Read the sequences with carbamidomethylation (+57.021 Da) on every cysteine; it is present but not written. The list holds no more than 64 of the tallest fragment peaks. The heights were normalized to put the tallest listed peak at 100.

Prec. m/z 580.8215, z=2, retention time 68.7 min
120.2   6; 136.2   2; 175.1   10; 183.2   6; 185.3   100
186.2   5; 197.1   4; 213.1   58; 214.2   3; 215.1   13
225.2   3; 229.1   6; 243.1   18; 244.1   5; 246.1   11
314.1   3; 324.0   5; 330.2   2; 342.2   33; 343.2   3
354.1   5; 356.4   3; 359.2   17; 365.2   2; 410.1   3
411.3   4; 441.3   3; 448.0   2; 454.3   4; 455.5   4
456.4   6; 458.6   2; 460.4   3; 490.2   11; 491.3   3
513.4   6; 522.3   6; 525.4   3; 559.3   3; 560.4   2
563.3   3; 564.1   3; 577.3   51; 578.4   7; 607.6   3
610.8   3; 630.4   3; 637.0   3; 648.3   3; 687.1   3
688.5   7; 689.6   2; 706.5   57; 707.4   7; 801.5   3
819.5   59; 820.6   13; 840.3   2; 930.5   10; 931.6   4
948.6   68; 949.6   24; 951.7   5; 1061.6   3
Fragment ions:
175.1  y1
246.1  y2
359.2  y3
490.2  y4
577.3  y5
706.5  y6
819.5  y7
948.6  y8
1061.6  y9
213.1  b2
342.2  b3
455.5  b4
229.1  y2-NH3
559.3  y5-H2O
688.5  y6-H2O
801.5  y7-H2O
930.5  y8-H2O
185.3  a2
491.3  y4 13C
578.4  y5 13C
689.6  y6-H2O 13C
707.4  y6 13C
820.6  y7 13C
949.6  y8 13C
Top hit: VLELESMIAR
Est. probability: 0.99
Other possibilities: -
Elemental formula: C50H89N13O16S
Theoretical neutral mass: 1159.6271 Da
Mass error: +1.2 ppm
Backbone bonds with an ion: 9 of 9
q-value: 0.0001
From protein: Transcription elongation factor GreA (greA, A0A1S1P4F8)
Residues: 64-73
Measured neutral mass: 1159.628 Da
Order taken from the database: none

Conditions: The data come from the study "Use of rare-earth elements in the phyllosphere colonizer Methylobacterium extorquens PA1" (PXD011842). The sample material stems from Methylorubrum extorquens PA1. Sample conditions: strain: PA1; material: bacterial cells. The enzyme used for digestion was trypsin. Instrument and fragmentation method: Orbitrap Fusion, HCD. The fragment scans are low resolution (about ±0.5 m/z).